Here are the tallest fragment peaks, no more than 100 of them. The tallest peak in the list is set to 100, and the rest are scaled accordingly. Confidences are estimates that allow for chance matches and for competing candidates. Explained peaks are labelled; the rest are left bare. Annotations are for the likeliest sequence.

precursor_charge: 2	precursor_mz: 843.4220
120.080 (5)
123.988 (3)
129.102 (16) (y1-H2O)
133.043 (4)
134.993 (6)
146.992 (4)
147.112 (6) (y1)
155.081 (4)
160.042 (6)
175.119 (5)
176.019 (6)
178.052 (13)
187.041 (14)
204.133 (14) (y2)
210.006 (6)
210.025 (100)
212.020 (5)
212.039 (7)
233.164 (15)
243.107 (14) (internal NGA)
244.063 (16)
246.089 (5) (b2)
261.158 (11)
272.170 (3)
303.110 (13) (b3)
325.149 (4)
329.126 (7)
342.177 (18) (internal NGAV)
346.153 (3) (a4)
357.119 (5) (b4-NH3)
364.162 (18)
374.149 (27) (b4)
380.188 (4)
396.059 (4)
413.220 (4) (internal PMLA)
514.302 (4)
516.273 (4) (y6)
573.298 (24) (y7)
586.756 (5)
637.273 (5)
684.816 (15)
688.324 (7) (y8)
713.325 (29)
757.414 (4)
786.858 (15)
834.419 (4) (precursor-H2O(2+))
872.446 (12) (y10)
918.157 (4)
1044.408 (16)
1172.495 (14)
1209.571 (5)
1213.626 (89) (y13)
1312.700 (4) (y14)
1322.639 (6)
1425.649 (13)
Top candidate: MNGAVPMLAIDGPSGAGK
Confidence in the match: 99%
Other contenders: none
PTMs: none; Elemental formula: C71H120N20O23S2; Calculated monoisotopic mass: 1684.8277 Da; Intensity explained: 40%; Backbone bonds with an ion: 10 of 17; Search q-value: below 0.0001; From protein: Cytidylate kinase (cmk, Q9HZ70); Taxon: Pseudomonas aeruginosa; Neutral mass: 1684.829 Da; Order not fixed by the main ion series: M1-N2, P6-L8, A9-I10, P13-A16
Apparently also in the isolation window: IFGPVKDYEC(+57.02)LC(+57.02)GK/2 at m/z 843.40, with b2 261.16, y3 364.16, b5 514.30, y5 637.27, y8 1044.41, b11 1322.64, y12 1425.65

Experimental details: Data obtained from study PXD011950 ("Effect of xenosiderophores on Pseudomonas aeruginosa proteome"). Species: Pseudomonas aeruginosa PAO1. Sample conditions: strain: PAO1; material: cell lysate; medium: iron-starvation medium. Digestion protease: trypsin. Instrument = Q Exactive.